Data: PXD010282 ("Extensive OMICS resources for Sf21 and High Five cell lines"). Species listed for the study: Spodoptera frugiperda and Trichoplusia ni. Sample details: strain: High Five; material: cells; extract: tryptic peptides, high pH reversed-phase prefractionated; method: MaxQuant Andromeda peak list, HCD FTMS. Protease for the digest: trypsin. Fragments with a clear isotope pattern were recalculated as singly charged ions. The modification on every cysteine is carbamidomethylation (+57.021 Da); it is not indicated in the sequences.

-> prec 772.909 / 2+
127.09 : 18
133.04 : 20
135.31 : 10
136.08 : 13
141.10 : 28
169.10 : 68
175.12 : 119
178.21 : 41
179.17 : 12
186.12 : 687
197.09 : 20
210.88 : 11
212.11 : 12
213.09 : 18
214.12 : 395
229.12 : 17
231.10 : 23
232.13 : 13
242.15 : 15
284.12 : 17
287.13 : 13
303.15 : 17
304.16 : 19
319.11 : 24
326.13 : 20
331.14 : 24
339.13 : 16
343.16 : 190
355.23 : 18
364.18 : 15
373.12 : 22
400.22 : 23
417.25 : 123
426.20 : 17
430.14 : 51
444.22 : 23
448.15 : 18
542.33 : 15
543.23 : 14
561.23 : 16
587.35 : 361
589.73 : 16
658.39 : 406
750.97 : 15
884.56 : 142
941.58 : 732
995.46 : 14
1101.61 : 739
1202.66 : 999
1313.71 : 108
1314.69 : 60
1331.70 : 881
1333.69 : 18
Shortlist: {"NVETCGILAGILER": 0.99}
Formula: C65H113N19O22S | Theoretical neutral mass: 1543.8028 Da | Share of listed intensity explained: 91% | Residues whose order the peaks leave open: N1-V2, G10-I11
Matched peaks: 1202.66 -> y11, 1331.70 -> y12, 1101.61 -> y10, 941.58 -> y9, 186.12 -> a2, 658.39 -> y6, 214.12 -> b2, 587.35 -> y5, 343.16 -> b3, 884.56 -> y8, 417.25 -> y3, 175.12 -> y1, 1314.69 -> y12-NH3, 331.14 -> internal-CGI, 319.11 -> internal-TCG, 400.22 -> y3-NH3, 231.10 -> internal-ET, 197.09 -> b2-NH3, 326.13 -> b3-NH3, 133.04 -> immonium C(cam), 304.16 -> y2, 355.23 -> internal-GILA, 448.15 -> internal-ETCG, 213.09 -> internal-ET-H2O, 229.12 -> internal-VE, 426.20 -> b4-H2O, 242.15 -> internal-LAG, 287.13 -> y2-NH3